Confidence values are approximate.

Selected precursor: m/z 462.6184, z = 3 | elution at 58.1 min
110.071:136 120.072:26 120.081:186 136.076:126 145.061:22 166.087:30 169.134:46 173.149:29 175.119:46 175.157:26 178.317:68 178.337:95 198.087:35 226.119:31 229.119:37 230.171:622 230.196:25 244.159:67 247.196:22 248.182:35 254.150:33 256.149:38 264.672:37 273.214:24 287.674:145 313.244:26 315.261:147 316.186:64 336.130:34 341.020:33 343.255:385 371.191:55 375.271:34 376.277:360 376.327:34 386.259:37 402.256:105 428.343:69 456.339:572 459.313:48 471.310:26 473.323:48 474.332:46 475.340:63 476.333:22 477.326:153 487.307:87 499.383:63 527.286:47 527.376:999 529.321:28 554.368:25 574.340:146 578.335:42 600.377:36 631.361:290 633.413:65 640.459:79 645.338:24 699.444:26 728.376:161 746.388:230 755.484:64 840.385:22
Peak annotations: nothing assigned
Candidates, best first: no reliable match
Measured neutral mass: 1384.833 Da

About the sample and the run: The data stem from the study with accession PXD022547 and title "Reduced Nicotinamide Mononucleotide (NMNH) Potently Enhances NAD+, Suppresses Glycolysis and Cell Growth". The analysed material came from Homo sapiens. The sample: material: cultured cells. Proteins were digested with trypsin. The instrument was Orbitrap Fusion Lumos, and the fragmentation method was HCD.